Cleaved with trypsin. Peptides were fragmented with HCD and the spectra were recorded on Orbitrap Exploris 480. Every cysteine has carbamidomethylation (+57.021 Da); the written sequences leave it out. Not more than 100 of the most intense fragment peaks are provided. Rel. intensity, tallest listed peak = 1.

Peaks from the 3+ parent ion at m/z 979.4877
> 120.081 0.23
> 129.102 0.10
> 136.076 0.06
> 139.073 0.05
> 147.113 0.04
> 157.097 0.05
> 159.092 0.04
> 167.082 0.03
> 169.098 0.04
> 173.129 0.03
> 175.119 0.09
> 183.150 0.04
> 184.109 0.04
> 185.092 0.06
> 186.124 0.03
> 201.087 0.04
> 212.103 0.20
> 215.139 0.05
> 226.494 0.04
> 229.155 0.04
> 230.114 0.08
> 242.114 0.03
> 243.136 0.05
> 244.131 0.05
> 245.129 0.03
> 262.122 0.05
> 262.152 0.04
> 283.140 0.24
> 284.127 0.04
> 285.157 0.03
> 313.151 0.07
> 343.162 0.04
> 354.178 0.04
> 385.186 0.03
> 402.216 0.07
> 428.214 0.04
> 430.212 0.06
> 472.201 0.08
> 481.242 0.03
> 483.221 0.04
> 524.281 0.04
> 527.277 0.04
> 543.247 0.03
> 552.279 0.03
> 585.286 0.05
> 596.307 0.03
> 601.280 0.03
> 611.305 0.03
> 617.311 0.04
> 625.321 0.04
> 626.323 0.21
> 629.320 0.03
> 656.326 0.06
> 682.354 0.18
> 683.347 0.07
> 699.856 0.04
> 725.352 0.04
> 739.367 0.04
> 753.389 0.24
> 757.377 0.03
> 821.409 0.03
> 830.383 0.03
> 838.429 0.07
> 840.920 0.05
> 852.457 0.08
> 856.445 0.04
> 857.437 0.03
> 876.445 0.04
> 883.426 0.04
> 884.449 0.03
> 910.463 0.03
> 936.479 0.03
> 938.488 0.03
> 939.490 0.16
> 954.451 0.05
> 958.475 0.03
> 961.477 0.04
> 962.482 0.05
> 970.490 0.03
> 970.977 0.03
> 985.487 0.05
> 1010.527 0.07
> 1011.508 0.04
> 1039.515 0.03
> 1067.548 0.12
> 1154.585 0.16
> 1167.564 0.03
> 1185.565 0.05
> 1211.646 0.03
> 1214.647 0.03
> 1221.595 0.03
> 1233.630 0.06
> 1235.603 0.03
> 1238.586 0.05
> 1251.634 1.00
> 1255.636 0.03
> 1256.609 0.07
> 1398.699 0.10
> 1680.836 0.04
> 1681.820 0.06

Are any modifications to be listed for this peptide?
The answer is no.

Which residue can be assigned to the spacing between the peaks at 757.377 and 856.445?
Gap 99.068: valine (V), residue mass 99.068.

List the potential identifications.
1. LENDLATVEAEAPNAFPSGASVAGTYVSR, 90%

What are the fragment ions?
120.081 (F immonium); 136.076 (Y immonium); 157.097 (int. PS-CO); 167.082 (int. PS-H2O); 169.098 (int. AP); 175.119 (y1+); 184.109 (int. PN-CO); 185.092 (int. PS); 201.087 (int. EA); 212.103 (int. PN); 215.139 (a2+); 230.114 (int. AGT); 242.114 (int. PSG); 243.136 (b2+); 245.129 (y2-NH3+); 262.152 (y2+); 283.140 (int. APN); 313.151 (int. PSGA); 343.162 (int. NDL); 354.178 (int. APNA); 430.212 (int. PNAF); 472.201 (b4+); 524.281 (y4+); 585.286 (b5+); 617.311 (y13-H2O++); 626.323 (y13++); 656.326 (b6+); 682.354 (y6+); 699.856 (y14++); 739.367 (b7-H2O+); 753.389 (y7+); 757.377 (b7+); 838.429 (b8-H2O+); 840.920 (y17++); 852.457 (y8+); 856.445 (b8+); 876.445 (y18++); 939.490 (y9+); 985.487 (b9+); 1010.527 (y10+); 1067.548 (y11+); 1154.585 (y12+); 1167.564 (b11-H2O+); 1185.565 (b11+); 1233.630 (y13-H2O+); 1238.586 (b12-H2O+); 1251.634 (y13+); 1256.609 (b12+); 1398.699 (y14+); 1680.836 (y17+)